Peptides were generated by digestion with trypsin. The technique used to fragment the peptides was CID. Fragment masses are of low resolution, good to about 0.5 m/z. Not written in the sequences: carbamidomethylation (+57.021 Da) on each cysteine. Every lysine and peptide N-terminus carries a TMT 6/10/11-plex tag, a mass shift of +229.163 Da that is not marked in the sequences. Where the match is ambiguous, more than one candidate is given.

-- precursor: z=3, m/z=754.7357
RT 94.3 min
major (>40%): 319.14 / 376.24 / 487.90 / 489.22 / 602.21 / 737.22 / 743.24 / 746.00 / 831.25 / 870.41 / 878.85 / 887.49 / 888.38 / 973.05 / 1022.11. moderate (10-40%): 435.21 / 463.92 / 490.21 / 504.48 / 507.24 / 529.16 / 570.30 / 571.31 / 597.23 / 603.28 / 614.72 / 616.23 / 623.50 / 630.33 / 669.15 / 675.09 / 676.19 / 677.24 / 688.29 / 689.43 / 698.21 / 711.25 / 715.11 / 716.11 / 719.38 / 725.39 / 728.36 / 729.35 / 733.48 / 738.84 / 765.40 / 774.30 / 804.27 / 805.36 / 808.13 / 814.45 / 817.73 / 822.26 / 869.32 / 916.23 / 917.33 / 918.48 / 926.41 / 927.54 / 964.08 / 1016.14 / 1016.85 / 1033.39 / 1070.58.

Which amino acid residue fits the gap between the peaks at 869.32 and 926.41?
Subtraction gives 57.09, which matches the residue mass of glycine (G) (57.02).

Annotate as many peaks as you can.
319.14 [y3] | 435.21 [y9++] | 463.92 [y10++] | 489.22 [y5] | 490.21 [y5 iso1] | 507.24 [y11++] | 529.16 [b2] | 602.21 [y6] | 603.28 [y6 iso1] | 676.19 [b3] | 688.29 [b10-H2O++] | 746.00 [b11++] | 765.40 [b12-H2O++] | 774.30 [b12++] | 804.27 [b4] | 831.25 [b13++] | 869.32 [y9] | 887.49 [b14++] | 916.23 [b15++] | 926.41 [y10] | 927.54 [y10 iso1] | 1016.14 [b17++] | 1070.58 [y12]

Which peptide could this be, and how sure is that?
1) LWFQLDCGSGPGILGISGR	confident

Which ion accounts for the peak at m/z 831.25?
Identity of m/z 831.25: b13++ - the first 13 residues (LWFQLDCGSGPGI), charge 2+.